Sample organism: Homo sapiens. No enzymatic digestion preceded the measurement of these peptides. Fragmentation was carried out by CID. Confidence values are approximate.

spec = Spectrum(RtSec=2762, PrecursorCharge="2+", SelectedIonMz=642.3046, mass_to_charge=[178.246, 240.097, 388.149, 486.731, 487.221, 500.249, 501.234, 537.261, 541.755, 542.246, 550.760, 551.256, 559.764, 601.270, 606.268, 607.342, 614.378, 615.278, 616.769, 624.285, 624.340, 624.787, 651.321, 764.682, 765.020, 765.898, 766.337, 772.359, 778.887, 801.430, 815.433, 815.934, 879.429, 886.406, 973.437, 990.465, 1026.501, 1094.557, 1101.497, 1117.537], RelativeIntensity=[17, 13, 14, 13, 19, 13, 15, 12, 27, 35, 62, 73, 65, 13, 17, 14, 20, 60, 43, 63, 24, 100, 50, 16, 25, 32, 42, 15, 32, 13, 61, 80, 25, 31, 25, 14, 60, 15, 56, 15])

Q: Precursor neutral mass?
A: 1282.595 Da, i.e. (m/z − 1.00728) × 2.

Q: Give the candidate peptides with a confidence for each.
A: QEFLDRNSQF
Certainty: very strong, 99%

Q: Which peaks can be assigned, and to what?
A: y5 651.321; y7 879.429; y8 1026.501; b8 990.465; b9^2+ 559.764; b2-18 240.097; b3-17 388.149; b4-18 500.249; b4-17 501.234; b5-18 615.278; b6-17 772.359; b7-17 886.406; b8-17 973.437; b8-18^2+ 486.731; b8-17^2+ 487.221; b9-17 1101.497; b9-18^2+ 550.760; b9-17^2+ 551.256

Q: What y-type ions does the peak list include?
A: y5, y7 and y8.

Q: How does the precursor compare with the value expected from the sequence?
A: Using the theoretical m/z of 642.3044, one obtains an error of +0.3 ppm.

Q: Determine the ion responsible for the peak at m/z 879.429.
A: m/z 879.429 is y7: the last 7 residues (LDRNSQF), charge 1+.

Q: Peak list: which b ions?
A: b8 and b9.